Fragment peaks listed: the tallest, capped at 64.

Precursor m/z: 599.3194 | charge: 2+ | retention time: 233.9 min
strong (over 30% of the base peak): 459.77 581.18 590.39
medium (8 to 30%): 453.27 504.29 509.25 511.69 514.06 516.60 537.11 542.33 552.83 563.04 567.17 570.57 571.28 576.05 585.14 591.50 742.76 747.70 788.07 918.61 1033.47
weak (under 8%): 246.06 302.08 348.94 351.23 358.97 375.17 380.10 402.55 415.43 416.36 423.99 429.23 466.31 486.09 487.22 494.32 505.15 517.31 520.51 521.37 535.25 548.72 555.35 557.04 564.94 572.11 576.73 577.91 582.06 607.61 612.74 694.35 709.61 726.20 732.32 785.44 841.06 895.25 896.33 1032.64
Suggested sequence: (tmt)-ELIFDANF
ID confidence: strong
Competing matches: none found
Modifications: a TMT 6/10/11-plex tag on the N-terminus; Chemical formula: C54[13C]4H85N10[15N]O16; Calculated mass: 1196.6280 Da; Explained intensity: 23%; Cleavages seen: 6 of 7; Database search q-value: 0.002; Neutral mass: 1196.624 Da; Specificity: one end was not made by the enzyme
Identified fragments: y3 351.23 | y4 466.31 | b3-H2O 567.17 | b3 585.14 | precursor-H2O(2+) 590.39 | y6 726.20 | b4 732.32 | b6 918.61 | b7 1032.64

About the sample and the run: Organism(s): Rattus norvegicus. Proteolysis was carried out with trypsin. The spectra come from Orbitrap Fusion Lumos, and fragmentation was by CID. Low-resolution MS/MS; allow 0.5 m/z on fragment masses.